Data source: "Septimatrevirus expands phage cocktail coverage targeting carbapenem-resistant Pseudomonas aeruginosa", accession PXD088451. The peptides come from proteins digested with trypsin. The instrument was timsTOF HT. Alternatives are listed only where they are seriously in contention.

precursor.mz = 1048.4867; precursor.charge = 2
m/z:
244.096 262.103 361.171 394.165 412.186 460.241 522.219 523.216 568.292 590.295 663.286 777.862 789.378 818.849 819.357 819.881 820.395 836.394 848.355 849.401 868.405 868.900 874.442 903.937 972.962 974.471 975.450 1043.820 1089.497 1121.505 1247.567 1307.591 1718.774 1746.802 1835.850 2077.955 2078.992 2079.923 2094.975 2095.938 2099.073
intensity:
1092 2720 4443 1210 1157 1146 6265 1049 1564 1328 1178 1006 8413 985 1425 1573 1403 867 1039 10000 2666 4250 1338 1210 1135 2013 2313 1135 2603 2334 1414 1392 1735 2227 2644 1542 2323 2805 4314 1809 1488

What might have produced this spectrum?
YTEQPGIWNGTPYEVVQD 0.99

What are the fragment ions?
262.103: y2; 361.171: y3; 460.241: y4; 849.401: y7; 1121.505: y10; 1307.591: y11; 394.165: b3; 522.219: b4; 789.378: b7; 975.450: b8; 1089.497: b9; 1247.567: b11; 244.096: y2-H2O; 1718.774: b15-NH3

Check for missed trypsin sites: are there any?
Zero.

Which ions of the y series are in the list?
y2, y3, y4, y7, y10 and y11.